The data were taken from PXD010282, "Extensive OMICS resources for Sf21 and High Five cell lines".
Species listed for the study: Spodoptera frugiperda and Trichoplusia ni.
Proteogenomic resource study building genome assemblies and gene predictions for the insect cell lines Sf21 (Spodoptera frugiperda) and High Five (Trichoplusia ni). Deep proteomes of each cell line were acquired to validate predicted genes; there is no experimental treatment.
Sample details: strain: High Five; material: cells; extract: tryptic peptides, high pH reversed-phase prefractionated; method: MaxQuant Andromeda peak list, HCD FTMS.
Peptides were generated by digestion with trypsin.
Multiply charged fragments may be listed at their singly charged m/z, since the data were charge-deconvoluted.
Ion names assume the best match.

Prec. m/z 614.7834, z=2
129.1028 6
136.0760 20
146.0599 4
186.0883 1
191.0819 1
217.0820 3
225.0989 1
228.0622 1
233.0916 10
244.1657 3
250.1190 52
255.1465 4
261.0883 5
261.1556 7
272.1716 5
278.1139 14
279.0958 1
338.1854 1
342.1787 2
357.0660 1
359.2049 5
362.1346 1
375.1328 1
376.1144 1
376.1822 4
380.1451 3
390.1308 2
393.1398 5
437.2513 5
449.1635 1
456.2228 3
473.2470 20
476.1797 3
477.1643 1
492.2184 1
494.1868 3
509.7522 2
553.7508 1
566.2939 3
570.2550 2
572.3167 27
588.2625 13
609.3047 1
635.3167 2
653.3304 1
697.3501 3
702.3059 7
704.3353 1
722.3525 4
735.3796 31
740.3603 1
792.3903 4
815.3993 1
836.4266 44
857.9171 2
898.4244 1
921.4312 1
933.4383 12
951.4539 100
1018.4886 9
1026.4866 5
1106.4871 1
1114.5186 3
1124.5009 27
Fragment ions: 136.0760 Y immonium; 217.0820 int DT; 250.1190 a2; 255.1465 y2-NH3; 261.0883 b2-NH3; 272.1716 y2; 278.1139 b2; 279.0958 int YD; 342.1787 y3-NH3; 359.2049 y3; 362.1346 int YDT-H2O; 375.1328 b3-H2O; 376.1144 b3-NH3; 380.1451 int YDT; 393.1398 b3; 456.2228 y4-NH3; 473.2470 y4; 476.1797 b4-H2O; 477.1643 b4-NH3; 494.1868 b4; 572.3167 y5; 735.3796 y6; 836.4266 y7; 933.4383 y8-H2O; 951.4539 y8; 1114.5186 y9
First choice: NYDTYVNSPR (very strong, 99%)
Mods: none; Elemental formula: C53H77N15O19; Intensity explained: 72%; Bond coverage: 8 of 9; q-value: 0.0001; Residues the ladder does not order: P9-R10